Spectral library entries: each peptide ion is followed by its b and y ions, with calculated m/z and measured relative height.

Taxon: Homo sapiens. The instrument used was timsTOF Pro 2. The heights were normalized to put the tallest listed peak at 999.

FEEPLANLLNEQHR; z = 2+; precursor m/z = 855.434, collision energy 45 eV
569.2791 962 y(4)
616.2977 999 b(5)
796.4060 740 y(6)
801.3777 500 b(7)
909.4901 823 y(7)
1023.5330 638 y(8)
1094.5702 684 y(9)
1304.7069 426 y(11)

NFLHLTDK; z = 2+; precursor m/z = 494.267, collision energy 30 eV
262.1186 683 b(2)
363.1874 431 y(3)
375.2027 494 b(3)
476.2715 447 y(4)
512.2616 836 b(4)
613.3304 999 y(5)
625.3456 505 b(5)
726.3933 594 b(6)
726.4145 562 y(6)
841.4203 268 b(7)
873.4829 400 y(7)

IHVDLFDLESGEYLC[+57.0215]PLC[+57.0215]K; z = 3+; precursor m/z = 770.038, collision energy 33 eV
251.1503 265 b(2)
307.1435 269 y(2)
350.2187 385 b(3)
420.2275 337 y(3)
465.2456 405 b(4)
477.2328 481 y(7)^2+
517.2803 999 y(4)
541.7795 618 b(9)^2+
570.2648 505 y(9)^2+
578.3297 385 b(5)
613.7808 309 y(10)^2+
677.3109 714 y(5)
678.3021 317 y(11)^2+
678.3275 943 b(12)^2+
725.3981 357 b(6)
759.8592 329 b(13)^2+
790.3950 470 y(6)
840.4250 445 b(7)
865.8918 686 y(14)^2+
953.4583 441 y(7)
953.5091 570 b(8)
1001.4850 738 b(17)^2+
1082.5516 369 b(9)
1139.5223 554 y(9)
1169.5837 325 b(10)
1226.5544 201 y(10)
1226.6052 80 b(11)
1355.5970 88 y(11)
1355.6478 189 b(12)

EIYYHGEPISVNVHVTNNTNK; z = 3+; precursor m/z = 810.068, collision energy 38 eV
406.1973 550 b(3)
464.2358 869 y(8)^2+
569.2606 775 b(4)
620.3256 528 y(11)^2+
691.3369 463 y(6)
706.3195 659 b(5)
720.3837 999 y(13)^2+
768.9101 970 y(14)^2+
790.4053 420 y(7)
819.8992 630 b(14)^2+
892.3835 709 b(7)
927.4643 550 y(8)
930.4716 586 y(17)^2+
1102.5204 442 b(9)
1288.6208 543 b(11)
1402.6638 311 b(12)

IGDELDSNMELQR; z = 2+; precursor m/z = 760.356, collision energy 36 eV
286.1397 442 b(3)
303.1775 730 y(2)
415.1823 972 b(4)
416.2616 461 y(3)
528.2664 234 b(5)
545.3042 999 y(4)
643.2933 246 b(6)
676.3447 238 y(5)
790.3876 296 y(6)
844.3683 300 b(8)
877.4196 254 y(7)
975.4088 457 b(9)
992.4466 327 y(8)
1105.5306 327 y(9)
1217.5354 181 b(11)
1234.5732 350 y(10)
1349.6002 234 y(11)
1406.6216 384 y(12)

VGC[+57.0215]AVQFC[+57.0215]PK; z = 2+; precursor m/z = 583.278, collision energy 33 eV
317.1278 879 b(3)
388.1649 503 b(4)
679.3232 623 y(5)
762.3604 446 b(7)
778.3916 999 y(6)
849.4287 800 y(7)
1009.4594 276 y(8)
1066.4808 468 y(9)

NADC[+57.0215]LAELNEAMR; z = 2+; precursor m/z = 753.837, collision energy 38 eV
377.1966 457 y(3)
461.1449 410 b(4)
506.2391 203 y(4)
620.2820 999 y(5)
645.2661 250 b(6)
733.3661 250 y(6)
774.3087 635 b(7)
862.4088 549 y(7)
933.4459 378 y(8)
1046.5299 353 y(9)
1130.4783 150 b(10)
1206.5605 310 y(10)
1321.5875 207 y(11)

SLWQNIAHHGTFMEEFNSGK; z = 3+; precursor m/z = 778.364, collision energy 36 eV
291.1663 716 y(3)
387.2027 554 b(3)
405.2092 999 y(4)
515.2612 860 b(4)
552.2776 410 y(5)
572.7859 941 b(10)^2+
629.3042 606 b(5)
681.3203 439 y(6)
692.3035 427 y(12)^2+
742.3882 399 b(6)
760.8330 595 y(13)^2+
796.3516 757 y(14)^2+
810.3628 352 y(7)
813.4254 191 b(7)
852.8936 785 y(15)^2+
909.9150 930 y(16)^2+
941.4033 439 y(8)
964.9410 347 b(16)^2+
973.9443 531 y(17)^2+
1021.9625 416 b(17)^2+
1066.9840 647 y(18)^2+
1087.5432 624 b(9)
1088.4717 202 y(9)
1093.9893 468 b(19)^2+
1123.5260 352 y(19)^2+
1189.5194 294 y(10)
1246.5409 179 y(11)
1383.5997 473 y(12)
1520.6587 162 y(13)